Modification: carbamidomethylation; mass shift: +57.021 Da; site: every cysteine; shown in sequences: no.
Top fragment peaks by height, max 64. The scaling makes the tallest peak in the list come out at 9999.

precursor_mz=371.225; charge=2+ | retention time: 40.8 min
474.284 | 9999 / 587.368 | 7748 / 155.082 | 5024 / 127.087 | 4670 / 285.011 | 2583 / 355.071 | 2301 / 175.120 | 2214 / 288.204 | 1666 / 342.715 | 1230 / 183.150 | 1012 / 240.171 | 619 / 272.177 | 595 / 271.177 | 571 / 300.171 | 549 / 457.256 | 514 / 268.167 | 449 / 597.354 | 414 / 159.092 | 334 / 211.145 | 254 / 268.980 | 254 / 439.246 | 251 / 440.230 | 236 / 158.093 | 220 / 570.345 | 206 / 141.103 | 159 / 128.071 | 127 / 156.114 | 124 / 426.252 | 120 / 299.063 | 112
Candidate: GPIWLR - very high
Molecular formula: C36H56N10O7; Calculated mass: 740.4333 Da
Peak annotations: a(2) at 127.087 | b(2) at 155.082 | y(1)-NH3 at 158.093 | W immonium at 159.092 | y(1) at 175.120 | int. PI-CO at 183.150 | int. PI at 211.145 | a(3) at 240.171 | b(3) at 268.167 | y(2)-NH3 at 271.177 | int. IW-CO at 272.177 | y(2) at 288.204 | int. IW at 300.171 | y(5)²⁺ at 342.715 | y(3)-NH3 at 457.256 | y(3) at 474.284 | y(4)-NH3 at 570.345 | y(4) at 587.368

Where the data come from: Taxonomy: Homo sapiens. The fragments were produced by HCD.